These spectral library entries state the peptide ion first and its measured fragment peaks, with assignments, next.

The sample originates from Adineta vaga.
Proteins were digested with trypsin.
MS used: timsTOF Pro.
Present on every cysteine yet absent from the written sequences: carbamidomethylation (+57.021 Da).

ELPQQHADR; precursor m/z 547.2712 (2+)
215.139/5 [a2]
217.141/1
243.137/2 [b2]
256.093/1
267.112/1
291.139/2
292.149/1
304.655/2 [y5-H2O++]
305.137/2 [y5-NH3++]
305.151/1
319.146/1
320.142/1
326.184/1
333.140/1
337.155/2
339.137/1
341.133/1
354.179/10 [internal PQQ]
358.663/1
360.665/2
361.186/14 [y3]
368.678/5 [y6-H2O++]
369.169/3 [y6-NH3++]
369.659/1
377.156/1
377.678/2 [y6++]
384.170/1
388.143/1
395.699/1
396.195/1
400.185/2
408.691/17
409.688/2
417.203/1 [y7-H2O++]
417.699/7 [y7-NH3++]
417.842/1
418.689/1
420.126/1
426.210/100 [y7++]
450.241/1 [b4-H2O]
451.208/1 [b8-H2O++]
463.240/1
468.217/2
474.159/1
481.217/3 [y4-NH3]
482.754/2 [y8++]
483.254/5
491.201/1
498.219/1
498.243/22 [y4]
500.238/2
509.230/1
527.265/1
529.768/1
531.226/1
531.256/2
538.270/20 [precursor-H2O++]
539.764/1
580.253/1
581.247/1
591.234/1
597.284/1
608.289/10 [y5-H2O]
609.279/8 [y5-NH3]
626.299/38 [y5]
630.316/1
636.292/2
637.255/1
642.269/1
677.301/8 [internal PQQHAD]
694.330/2
695.312/4
696.328/3
719.318/1
720.324/7
721.296/1
733.364/2 [b6]
736.349/3 [y6-H2O]
737.335/9 [y6-NH3]
754.358/32 [y6]
764.338/2
765.329/4
766.338/5
805.398/1
816.375/4
833.384/1
833.402/2 [y7-H2O]
834.386/12 [y7-NH3]
847.416/1
851.273/1
851.377/5
851.409/76 [y7]
851.439/1
901.417/1 [b8-H2O]
919.435/2 [b8]
921.440/1
Probability correct: 0.99

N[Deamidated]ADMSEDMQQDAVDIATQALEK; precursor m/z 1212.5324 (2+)
230.117/4
302.099/8 [b3]
311.138/6
358.150/5
365.185/5
371.120/8
389.241/25 [y3]
390.175/5
407.198/5
422.174/4
434.139/6
459.243/5
460.276/44 [y4]
474.202/14
484.153/5
500.250/4
520.172/10 [b5]
536.237/13
571.328/9
573.274/7
579.183/5
588.335/18 [y5]
595.203/6
599.283/6
611.286/6
613.335/6
615.204/5
631.205/15 [b6-H2O]
644.239/5
649.217/9 [b6]
673.215/5
682.324/5
684.370/6
689.382/68 [y6]
700.275/5
712.331/13
746.246/6
747.228/8
760.395/7
760.422/100 [y7]
764.242/42 [b7]
766.898/6
772.369/9
831.397/4
842.416/5
865.367/7
873.504/19 [y8]
877.272/14 [b8-H2O]
895.279/30 [b8]
896.232/4
897.278/6
912.310/5
926.442/4
954.454/5
962.433/5
970.534/4 [y9-H2O]
988.533/58 [y9]
988.958/5
991.420/4
996.467/10 [y18++]
996.966/24
1005.321/5 [b9-H2O]
1021.442/5
1022.452/6
1023.334/29 [b9]
1045.522/5
1057.974/5
1061.992/5 [y19++]
1062.493/9 [y19++ iso1]
1066.488/5
1066.923/5
1073.504/4
1074.506/5
1087.602/27 [y10]
1119.498/7 [y20++]
1133.402/6 [b10-H2O]
1136.472/14
1151.402/15 [b10]
1155.527/6
1157.027/4
1158.636/24 [y11]
1195.506/8
1203.509/8
1203.528/11 [precursor-H2O++]
1203.553/5
1204.029/22 [precursor-NH3++]
1205.613/5
1214.246/5
1214.508/7
1214.598/24
1266.425/4 [b11]
1267.439/5 [b11 iso1]
1273.667/19 [y12]
1323.579/6
1337.449/5 [b12]
1401.719/11 [y13]
1436.552/8 [b13]
1437.511/5
1512.811/5
1530.793/5
Probability correct: 0.99